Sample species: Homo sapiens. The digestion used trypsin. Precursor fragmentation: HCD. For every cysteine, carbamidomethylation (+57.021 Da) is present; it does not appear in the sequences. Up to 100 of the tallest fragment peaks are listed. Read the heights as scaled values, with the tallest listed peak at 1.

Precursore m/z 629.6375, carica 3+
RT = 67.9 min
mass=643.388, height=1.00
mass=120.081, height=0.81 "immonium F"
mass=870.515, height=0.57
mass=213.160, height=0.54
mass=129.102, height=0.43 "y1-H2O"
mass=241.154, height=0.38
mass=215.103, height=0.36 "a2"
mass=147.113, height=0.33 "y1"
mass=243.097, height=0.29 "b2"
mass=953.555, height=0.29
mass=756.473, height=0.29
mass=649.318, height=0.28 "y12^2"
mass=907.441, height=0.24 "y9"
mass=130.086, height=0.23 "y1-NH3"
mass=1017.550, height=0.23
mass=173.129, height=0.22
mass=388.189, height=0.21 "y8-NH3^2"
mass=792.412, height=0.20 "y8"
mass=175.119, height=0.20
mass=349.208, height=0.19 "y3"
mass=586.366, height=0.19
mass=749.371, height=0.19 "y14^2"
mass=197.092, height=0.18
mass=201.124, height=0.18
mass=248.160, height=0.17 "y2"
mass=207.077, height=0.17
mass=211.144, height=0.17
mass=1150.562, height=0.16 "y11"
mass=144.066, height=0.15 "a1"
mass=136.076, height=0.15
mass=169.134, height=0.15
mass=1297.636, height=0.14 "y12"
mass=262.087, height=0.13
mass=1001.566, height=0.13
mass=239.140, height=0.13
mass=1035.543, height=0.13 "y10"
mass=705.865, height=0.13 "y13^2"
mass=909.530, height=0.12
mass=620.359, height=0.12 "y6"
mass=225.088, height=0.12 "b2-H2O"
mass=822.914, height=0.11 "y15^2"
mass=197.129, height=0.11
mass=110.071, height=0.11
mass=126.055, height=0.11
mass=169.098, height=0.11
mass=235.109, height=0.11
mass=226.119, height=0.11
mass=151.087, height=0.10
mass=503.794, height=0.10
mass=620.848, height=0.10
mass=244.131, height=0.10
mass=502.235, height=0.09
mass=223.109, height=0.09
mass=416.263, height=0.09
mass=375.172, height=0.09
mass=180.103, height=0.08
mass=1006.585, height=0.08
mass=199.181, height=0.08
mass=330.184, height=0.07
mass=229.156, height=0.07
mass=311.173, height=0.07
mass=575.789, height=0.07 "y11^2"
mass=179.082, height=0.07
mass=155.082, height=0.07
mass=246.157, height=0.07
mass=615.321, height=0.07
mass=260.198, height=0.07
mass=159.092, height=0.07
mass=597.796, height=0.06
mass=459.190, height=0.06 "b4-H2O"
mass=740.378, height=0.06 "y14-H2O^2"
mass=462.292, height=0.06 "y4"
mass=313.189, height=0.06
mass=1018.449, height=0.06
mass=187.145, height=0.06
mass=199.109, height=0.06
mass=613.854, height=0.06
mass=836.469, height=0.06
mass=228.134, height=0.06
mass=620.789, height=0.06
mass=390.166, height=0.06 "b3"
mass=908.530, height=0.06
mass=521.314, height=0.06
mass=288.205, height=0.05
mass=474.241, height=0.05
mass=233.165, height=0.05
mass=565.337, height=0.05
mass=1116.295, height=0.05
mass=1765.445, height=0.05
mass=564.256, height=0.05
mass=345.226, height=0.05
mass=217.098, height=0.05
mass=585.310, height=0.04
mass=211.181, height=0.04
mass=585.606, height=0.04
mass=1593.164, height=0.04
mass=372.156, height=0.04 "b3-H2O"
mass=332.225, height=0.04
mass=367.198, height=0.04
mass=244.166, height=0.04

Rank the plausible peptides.
(ac)-EAFSLFDKDGDGTITTK
Match confidence: firm, 99%

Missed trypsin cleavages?
1, namely after K8.

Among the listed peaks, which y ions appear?
y1, y2, y3, y4, y6, y8, y9, y10, y11, y12, y13, y14 and y15.

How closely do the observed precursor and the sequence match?
Referenced to the computed m/z of 629.6388, the error is -2.0 ppm.

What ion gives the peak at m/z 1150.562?
The m/z 1150.562 peak is y11, meaning the last 11 residues (DKDGDGTITTK), charge 1+.